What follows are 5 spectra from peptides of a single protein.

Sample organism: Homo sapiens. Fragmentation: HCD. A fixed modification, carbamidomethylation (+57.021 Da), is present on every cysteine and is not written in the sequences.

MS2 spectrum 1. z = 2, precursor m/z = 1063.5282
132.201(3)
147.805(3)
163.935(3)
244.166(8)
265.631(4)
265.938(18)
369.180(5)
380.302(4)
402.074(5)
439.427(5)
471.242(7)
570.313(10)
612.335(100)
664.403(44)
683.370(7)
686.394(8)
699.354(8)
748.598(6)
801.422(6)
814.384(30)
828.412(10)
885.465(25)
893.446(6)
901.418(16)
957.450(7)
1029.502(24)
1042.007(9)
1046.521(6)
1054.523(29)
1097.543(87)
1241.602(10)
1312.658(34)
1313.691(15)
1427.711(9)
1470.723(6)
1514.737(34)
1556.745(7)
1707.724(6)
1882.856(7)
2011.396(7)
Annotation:
m/z 244.166: y2
m/z 612.335: y6
m/z 683.370: y7
m/z 885.465: y9
m/z 1097.543: y11
m/z 1312.658: y13
m/z 1427.711: y14
m/z 1556.745: y15
m/z 828.412: y16^2
m/z 957.450: y18^2
m/z 471.242: b4
m/z 570.313: b5
m/z 699.354: b6
m/z 814.384: b7
m/z 901.418: b8
m/z 1029.502: b9
m/z 1241.602: b11
m/z 1514.737: b14
m/z 1882.856: b18
m/z 1054.523: p-18^2
m/z 369.180: PPSS internal
Candidate: VIEEVEDSKPDTTAPPSSPK
Reliability: very high, 99%

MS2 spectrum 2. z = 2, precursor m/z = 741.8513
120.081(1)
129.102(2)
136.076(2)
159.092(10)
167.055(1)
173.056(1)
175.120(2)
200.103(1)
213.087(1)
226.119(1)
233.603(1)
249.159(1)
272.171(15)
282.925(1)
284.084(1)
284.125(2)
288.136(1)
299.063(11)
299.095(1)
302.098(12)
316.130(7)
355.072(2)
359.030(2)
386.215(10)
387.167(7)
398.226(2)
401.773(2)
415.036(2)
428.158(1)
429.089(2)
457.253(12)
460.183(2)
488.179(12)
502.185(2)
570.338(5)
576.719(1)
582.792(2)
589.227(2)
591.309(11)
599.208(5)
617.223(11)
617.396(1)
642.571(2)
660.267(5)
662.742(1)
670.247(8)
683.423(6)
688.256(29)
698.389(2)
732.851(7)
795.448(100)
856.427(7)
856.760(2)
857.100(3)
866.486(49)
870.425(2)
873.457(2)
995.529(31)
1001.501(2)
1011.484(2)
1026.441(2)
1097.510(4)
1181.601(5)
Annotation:
m/z 175.120: y1
m/z 272.171: y2
m/z 386.215: y3
m/z 457.253: y4
m/z 570.338: y5
m/z 698.389: y6
m/z 795.448: y7
m/z 398.226: y7^2
m/z 866.486: y8
m/z 995.529: y9
m/z 1181.601: y10
m/z 591.309: y10^2
m/z 173.056: b2
m/z 302.098: b3
m/z 488.179: b4
m/z 617.223: b5
m/z 688.256: b6
m/z 1026.441: b9
m/z 1097.510: b10
m/z 582.792: y10-17^2
m/z 284.084: b3-18
m/z 599.208: b5-18
m/z 670.247: b6-18
m/z 460.183: a4
m/z 589.227: a5
m/z 660.267: a6
m/z 732.851: p-18^2
m/z 226.119: PQ internal
m/z 288.136: EW-28 internal
m/z 316.130: EW internal
m/z 387.167: WEA internal
m/z 159.092: imm W
Candidate: DGEWEAPQIANPR
Reliability: very high, 99%

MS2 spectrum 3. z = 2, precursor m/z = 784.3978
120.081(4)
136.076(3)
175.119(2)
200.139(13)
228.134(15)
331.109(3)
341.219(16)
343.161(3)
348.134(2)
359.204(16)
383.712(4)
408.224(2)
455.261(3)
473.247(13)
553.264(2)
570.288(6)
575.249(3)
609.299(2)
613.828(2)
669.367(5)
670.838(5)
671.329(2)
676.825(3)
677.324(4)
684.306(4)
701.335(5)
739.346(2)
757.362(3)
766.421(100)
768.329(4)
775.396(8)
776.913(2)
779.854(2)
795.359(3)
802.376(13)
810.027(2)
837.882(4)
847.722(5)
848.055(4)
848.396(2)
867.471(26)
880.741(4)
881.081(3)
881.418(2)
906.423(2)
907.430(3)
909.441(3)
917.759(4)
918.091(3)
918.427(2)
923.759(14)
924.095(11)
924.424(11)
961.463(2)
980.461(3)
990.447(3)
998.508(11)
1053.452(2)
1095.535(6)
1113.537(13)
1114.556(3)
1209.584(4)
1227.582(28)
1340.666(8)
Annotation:
m/z 175.119: y1
m/z 359.204: y3
m/z 473.247: y4
m/z 669.367: y6
m/z 766.421: y7
m/z 383.712: y7^2
m/z 867.471: y8
m/z 998.508: y9
m/z 1113.537: y10
m/z 1227.582: y11
m/z 1340.666: y12
m/z 670.838: y12^2
m/z 228.134: b2
m/z 341.219: b3
m/z 455.261: b4
m/z 570.288: b5
m/z 701.335: b6
m/z 802.376: b7
m/z 1209.584: b11
m/z 553.264: b5-17
m/z 684.306: b6-17
m/z 881.418: b8-18
m/z 200.139: a2
m/z 775.396: p-18^2
m/z 343.161: LND internal
m/z 408.224: PPVN internal
Candidate: NLLNDMTPPVNPSR
Reliability: very high, 99%

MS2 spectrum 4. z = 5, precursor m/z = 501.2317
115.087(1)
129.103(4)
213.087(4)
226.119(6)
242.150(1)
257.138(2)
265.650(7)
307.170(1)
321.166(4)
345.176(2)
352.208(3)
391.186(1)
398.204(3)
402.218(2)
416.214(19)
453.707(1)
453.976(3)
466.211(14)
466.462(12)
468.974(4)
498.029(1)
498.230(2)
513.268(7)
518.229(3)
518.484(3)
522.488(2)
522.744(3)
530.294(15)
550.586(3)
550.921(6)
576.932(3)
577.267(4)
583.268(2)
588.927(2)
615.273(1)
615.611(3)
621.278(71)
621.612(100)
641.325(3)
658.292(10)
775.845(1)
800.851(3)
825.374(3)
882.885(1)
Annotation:
m/z 391.186: y3
m/z 453.707: y7^2
m/z 518.229: y8^2
m/z 775.845: y12^2
m/z 825.374: y13^2
m/z 550.586: y13^3
m/z 882.885: y14^2
m/z 588.927: y14^3
m/z 621.278: y15^3
m/z 345.176: b3
m/z 416.214: b4
m/z 513.268: b5
m/z 257.138: b5^2
m/z 641.325: b6
m/z 321.166: b6^2
m/z 398.204: b4-18
m/z 550.921: y13^3 isotope
m/z 621.612: y15^3 isotope
Candidate: KTDAPQPDVKEEEEEKEEEKD
Reliability: very high, 99%

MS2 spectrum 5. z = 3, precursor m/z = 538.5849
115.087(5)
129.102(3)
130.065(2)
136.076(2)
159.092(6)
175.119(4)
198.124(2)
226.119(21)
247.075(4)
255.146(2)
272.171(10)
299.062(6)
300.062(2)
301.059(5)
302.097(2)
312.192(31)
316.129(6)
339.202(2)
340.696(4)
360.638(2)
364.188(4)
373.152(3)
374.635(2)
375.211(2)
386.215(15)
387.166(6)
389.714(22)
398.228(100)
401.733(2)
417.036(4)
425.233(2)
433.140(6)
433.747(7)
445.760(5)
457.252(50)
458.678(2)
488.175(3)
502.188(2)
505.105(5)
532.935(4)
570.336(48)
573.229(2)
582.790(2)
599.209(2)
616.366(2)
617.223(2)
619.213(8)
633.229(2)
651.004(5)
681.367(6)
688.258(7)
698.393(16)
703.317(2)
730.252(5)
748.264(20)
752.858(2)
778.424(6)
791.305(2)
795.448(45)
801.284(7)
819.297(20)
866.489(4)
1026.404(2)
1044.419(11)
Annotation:
m/z 175.119: y1
m/z 272.171: y2
m/z 386.215: y3
m/z 457.252: y4
m/z 570.336: y5
m/z 698.393: y6
m/z 795.448: y7
m/z 398.228: y7^2
m/z 866.489: y8
m/z 433.747: y8^2
m/z 247.075: b2
m/z 433.140: b4
m/z 619.213: b5
m/z 748.264: b6
m/z 819.297: b7
m/z 1044.419: b9
m/z 255.146: y2-17
m/z 681.367: y6-17
m/z 778.424: y7-17
m/z 389.714: y7-17^2
m/z 425.233: y8-17^2
m/z 582.790: y10-17^2
m/z 730.252: b6-18
m/z 801.284: b7-18
m/z 1026.404: b9-18
m/z 791.305: a7
m/z 198.124: PQ-28 internal
m/z 226.119: PQ internal
m/z 302.097: DGE internal
m/z 316.129: EW internal
m/z 339.202: PQI internal
m/z 373.152: GEW internal
m/z 387.166: WEA internal
m/z 488.175: DGEW internal
m/z 159.092: imm W
Candidate: MDGEWEAPQIANPR
Reliability: very high, 99%

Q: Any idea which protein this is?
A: Calnexin (CANX, P27824).

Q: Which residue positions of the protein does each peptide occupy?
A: VIEEVEDSKPDTTAPPSSPK (38-57), NLLNDMTPPVNPSR (261-274), MDGEWEAPQIANPR (346-359), DGEWEAPQIANPR (347-359), KTDAPQPDVKEEEEEKEEEKD (516-536).

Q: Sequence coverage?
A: Together they cover 69 out of 592 residues (12%).